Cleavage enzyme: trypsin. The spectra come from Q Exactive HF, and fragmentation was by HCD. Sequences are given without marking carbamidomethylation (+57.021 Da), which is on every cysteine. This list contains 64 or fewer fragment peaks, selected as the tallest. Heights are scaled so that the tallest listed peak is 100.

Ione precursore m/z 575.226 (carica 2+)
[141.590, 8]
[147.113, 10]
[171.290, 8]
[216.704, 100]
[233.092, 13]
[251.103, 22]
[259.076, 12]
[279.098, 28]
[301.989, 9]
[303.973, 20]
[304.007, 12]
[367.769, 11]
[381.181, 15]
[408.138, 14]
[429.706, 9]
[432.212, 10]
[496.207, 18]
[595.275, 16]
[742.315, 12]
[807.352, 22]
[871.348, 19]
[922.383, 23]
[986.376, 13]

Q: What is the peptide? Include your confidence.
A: YDEM[Oxidation]VDSM[Oxidation]K 0.99

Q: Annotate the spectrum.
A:
y1: 147.113
a2: 251.103
b2: 279.098
y3: 381.181
b3: 408.138
y4-CH4SO: 432.212
y4: 496.207
y5: 595.275
y6: 742.315
y7-CH4SO: 807.352
y7: 871.348
y8-CH4SO: 922.383
y8: 986.376